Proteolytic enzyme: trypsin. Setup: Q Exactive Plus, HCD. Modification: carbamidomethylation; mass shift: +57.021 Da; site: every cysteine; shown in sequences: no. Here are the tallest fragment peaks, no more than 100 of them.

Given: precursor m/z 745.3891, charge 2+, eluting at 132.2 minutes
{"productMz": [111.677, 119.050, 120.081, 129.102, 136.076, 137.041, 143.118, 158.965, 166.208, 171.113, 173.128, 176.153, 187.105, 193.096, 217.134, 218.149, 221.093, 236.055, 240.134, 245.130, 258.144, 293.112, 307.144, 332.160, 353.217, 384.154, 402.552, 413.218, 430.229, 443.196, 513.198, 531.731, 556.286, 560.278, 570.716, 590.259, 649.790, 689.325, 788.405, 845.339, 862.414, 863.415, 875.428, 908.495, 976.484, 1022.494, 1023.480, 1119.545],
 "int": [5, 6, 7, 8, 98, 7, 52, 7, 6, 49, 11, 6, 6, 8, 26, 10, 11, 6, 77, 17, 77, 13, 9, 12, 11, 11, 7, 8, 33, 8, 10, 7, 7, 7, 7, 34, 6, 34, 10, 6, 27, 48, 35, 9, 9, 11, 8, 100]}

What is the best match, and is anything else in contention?
AVSLPFSVVCPDAK, 99%

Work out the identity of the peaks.
m/z 218.149: y2
m/z 430.229: y4
m/z 590.259: y5
m/z 689.325: y6
m/z 875.428: y8
m/z 1022.494: y9
m/z 1119.545: y10
m/z 560.278: y10²⁺
m/z 171.113: b2
m/z 258.144: b3
m/z 129.102: y1-H2O
m/z 240.134: b3-H2O
m/z 353.217: b4-H2O
m/z 143.118: a2
m/z 187.105: internal-VS
m/z 217.134: internal-PF-CO
m/z 245.130: internal-PF
m/z 332.160: internal-PFS
m/z 120.081: immonium F

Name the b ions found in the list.
b2 and b3.

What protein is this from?
Progranulin (Grn, P28798), residues 198 to 211.

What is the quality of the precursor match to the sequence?
Expected m/z 745.3896; deviation -0.7 ppm.